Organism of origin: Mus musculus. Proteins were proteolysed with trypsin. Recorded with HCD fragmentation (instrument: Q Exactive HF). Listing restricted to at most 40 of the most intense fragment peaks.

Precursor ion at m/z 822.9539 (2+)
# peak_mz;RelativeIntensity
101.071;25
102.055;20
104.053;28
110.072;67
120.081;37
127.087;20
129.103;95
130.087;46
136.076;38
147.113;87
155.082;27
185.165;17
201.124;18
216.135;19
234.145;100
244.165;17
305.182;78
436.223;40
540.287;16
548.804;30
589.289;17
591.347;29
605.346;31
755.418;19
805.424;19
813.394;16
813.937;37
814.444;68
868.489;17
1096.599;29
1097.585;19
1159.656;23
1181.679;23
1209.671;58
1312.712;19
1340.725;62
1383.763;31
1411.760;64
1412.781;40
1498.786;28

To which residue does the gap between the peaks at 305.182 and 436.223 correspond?
Observed difference: 131.041. Matching residue: methionine (M). Residue mass: 131.040.

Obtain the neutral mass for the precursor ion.
Using (m/z − 1.00728) × 2, the mass is 1643.893 Da.

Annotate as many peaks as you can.
104.053  imm. M
127.087  a2
129.103  y1-H2O
130.087  y1-NH3
147.113  y1
155.082  b2
201.124  TV internal
216.135  y2-H2O
234.145  y2
305.182  y3
436.223  y4
540.287  b10-NH3++
548.804  b10++
605.346  b11++
755.418  b7
813.937  precursor-H2O++
814.444  precursor-NH3++
1096.599  b10
1159.656  y10
1181.679  a11
1209.671  b11
1340.725  b12
1383.763  a13
1411.760  b13
1498.786  b14

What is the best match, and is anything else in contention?
GPMTVLRLNNLMASK [very high, 99%]

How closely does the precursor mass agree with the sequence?
The calculated m/z is 822.9498, so the error is +4.9 ppm.

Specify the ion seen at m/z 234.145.
The signal at m/z 234.145 corresponds to y2, namely the last 2 residues (SK), charge 1+.